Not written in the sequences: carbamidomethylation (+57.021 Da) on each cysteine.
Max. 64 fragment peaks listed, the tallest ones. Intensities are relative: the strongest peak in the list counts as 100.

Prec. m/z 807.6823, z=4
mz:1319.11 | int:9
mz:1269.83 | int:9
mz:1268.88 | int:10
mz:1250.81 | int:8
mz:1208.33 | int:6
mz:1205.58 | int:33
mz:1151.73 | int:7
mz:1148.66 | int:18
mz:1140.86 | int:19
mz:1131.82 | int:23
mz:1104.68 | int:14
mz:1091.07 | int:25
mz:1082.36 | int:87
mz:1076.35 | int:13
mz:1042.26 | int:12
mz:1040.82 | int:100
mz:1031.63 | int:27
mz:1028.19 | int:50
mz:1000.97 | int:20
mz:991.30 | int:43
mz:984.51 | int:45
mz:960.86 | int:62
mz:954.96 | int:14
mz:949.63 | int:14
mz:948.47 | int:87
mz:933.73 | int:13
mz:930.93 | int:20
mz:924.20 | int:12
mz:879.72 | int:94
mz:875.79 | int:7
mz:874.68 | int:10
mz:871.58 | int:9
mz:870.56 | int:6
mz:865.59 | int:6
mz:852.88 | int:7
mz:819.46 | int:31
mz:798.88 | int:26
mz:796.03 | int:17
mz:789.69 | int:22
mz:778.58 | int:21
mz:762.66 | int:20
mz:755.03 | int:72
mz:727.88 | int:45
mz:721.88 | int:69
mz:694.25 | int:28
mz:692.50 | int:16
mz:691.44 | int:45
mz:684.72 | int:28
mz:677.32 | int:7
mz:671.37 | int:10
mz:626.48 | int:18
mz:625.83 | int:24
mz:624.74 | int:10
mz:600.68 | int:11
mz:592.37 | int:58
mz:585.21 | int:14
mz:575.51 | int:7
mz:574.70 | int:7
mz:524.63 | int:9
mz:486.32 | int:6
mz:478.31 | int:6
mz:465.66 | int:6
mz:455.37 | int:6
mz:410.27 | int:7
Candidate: VPVATGSLTELTVVLEKQDVTVEQVNEAMK
How sure: 90%
Modifications: none; Chemical formula: C140H239N35O49S; Calculated monoisotopic mass: 3226.7007 Da; Bonds covered: 12 of 29; Order not fixed by the main ion series: V1-V13, E16-Q18, E27-K30
Interpreted peaks: 478.31 y4; 592.37 y5; 691.44 y6; 819.46 y7; 410.27 y7^2; 948.47 y8; 1148.66 y10; 574.70 y10^2; 874.68 y15^2; 930.93 y16^2; 1268.88 b13; 933.73 b18^2; 991.30 b19^2; 1040.82 b20^2; 1091.07 b21^2; 1140.86 b22^2; 1205.58 b23^2; 1319.11 b25^2; 865.59 y15-18^2; 1151.73 b12-18; 1250.81 b13-18; 1031.63 b20-18^2; 1082.36 b21-18^2; 692.50 y6 iso1; 949.63 y8 iso1; 1269.83 b13 iso1

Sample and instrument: The biological material was derived from Staphylococcus aureus subsp. aureus str. Newman. Conditions of this sample: strain: Newman; material: cells; medium: chemically defined medium without methionine; treatment: methionine addition after methionine deprivation; dose: 10 mM methionine. Digestion protease: trypsin. MS2 resolution: low (0.5 m/z tolerance).